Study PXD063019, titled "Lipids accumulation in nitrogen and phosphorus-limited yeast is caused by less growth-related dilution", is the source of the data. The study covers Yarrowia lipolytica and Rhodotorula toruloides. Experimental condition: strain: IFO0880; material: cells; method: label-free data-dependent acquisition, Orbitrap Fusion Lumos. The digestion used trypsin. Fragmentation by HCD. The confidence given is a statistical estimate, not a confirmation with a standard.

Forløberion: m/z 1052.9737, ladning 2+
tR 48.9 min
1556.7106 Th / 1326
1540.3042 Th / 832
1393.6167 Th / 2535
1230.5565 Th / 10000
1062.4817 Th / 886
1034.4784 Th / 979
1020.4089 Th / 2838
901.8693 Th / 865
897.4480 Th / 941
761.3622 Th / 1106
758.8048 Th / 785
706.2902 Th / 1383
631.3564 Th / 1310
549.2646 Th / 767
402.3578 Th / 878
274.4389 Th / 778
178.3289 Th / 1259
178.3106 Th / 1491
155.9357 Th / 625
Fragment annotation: 549.2646 = b5, 1230.5565 = y12, 1393.6167 = y13
Match: VTGQYYYPAGEDGTEGELR (confidence 0.60)
Precursor neutral mass: 2103.933 Da